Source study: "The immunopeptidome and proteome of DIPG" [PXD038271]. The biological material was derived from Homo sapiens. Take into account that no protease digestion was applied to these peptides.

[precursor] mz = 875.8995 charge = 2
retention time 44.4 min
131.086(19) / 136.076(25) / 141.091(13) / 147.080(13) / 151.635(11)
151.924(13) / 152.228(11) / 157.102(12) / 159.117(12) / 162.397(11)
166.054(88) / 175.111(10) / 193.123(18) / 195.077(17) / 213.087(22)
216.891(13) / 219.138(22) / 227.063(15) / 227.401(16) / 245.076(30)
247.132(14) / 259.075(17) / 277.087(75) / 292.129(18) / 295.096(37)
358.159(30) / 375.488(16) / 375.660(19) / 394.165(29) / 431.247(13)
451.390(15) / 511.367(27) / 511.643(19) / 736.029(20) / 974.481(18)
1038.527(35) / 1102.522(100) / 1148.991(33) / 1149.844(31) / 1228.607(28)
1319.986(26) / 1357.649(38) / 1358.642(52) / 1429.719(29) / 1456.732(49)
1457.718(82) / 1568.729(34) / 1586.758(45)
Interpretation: EDIYQPRAPSAEVEM[Oxidation] 99%
PTMs: oxidation on M15 | Molecular formula: C74H115N19O28S | Error: -2.0 ppm | Intensity explained: 51% | Source protein: Alpha-2-macroglobulin (A2M, Q7SIH1) | Species: Bos taurus | Precursor neutral mass: 1749.784 Da | Order taken from the database: E1-D2, Y4-Q5, P6-A11
Fragment assignments:
y10	1102.522
y1	166.054
y2-H2O	277.087
b12 M+1	1358.642
b13	1456.732
b12	1357.649
y2	295.096
y10-CH4SO	1038.527
b14-NH3	1568.729
b3	358.159
b2	245.076
y3	394.165
b11	1228.607
imm(Y)	136.076
YQ internal	292.129
b2-H2O	227.063